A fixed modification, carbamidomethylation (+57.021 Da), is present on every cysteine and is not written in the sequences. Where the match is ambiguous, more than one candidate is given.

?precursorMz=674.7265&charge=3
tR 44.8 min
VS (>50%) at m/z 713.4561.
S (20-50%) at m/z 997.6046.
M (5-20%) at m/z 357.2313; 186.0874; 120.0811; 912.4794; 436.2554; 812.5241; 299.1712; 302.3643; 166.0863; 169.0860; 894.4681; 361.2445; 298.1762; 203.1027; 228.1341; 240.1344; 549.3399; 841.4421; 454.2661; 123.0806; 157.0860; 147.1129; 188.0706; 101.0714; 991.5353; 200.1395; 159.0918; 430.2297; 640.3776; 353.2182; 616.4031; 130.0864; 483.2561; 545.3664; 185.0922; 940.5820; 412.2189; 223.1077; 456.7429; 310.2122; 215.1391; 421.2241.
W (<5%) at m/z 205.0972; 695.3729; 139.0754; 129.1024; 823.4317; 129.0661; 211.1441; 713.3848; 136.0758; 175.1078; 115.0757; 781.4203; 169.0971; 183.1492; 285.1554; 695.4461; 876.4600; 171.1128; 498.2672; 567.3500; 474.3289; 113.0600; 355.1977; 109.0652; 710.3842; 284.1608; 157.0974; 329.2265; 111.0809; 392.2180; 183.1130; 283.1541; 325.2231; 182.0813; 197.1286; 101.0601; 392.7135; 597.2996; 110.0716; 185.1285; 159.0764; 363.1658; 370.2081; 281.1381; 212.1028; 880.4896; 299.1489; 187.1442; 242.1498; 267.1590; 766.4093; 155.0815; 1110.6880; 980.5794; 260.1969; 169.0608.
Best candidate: TTINPSVAGALGQVPAALTIK
Match confidence: firm, 99%
Modified residues: none | Share of listed intensity explained: 64% | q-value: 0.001 | Neutral mass: 2021.158 Da | Order taken from the database: I3-N4, P5-V7, A8-G9
Interpreted peaks:
147.11 y1
260.20 y2
361.24 y3
474.33 y4
545.37 y5
616.40 y6
713.46 y7
357.23 y7 2+
812.52 y8
940.58 y9
997.60 y10
1110.69 y11
203.10 b2
430.23 b4
713.38 b7
841.44 b9
912.48 b10
129.10 y1-H2O
130.09 y1-NH3
695.45 y7-H2O
980.58 y10-NH3
185.09 b2-H2O
298.18 b3-H2O
412.22 b4-H2O
695.37 b7-H2O
766.41 b8-H2O
823.43 b9-H2O
894.47 b10-H2O
175.11 a2
129.07 internal-AG
169.10 internal-PA
171.11 internal-VA
185.13 internal-AL
186.09 internal-GQ
187.14 internal-TI-CO
197.13 internal-VP
200.14 internal-IN-CO
212.10 internal-NP
215.14 internal-TI
228.13 internal-IN
240.13 internal-PAA
242.15 internal-GAL
284.16 internal-PSV
285.16 internal-GQV
299.17 internal-LGQ
353.22 internal-PAAL
355.20 internal-PSVA
370.21 internal-ALGQ
454.27 internal-PAALT
483.26 internal-PSVAGA
567.35 internal-PAALTI
101.07 imm. Q

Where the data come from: Species of origin: Legionella pneumophila. The protein sample was treated with trypsin for digestion. These are HCD spectra acquired on Q Exactive.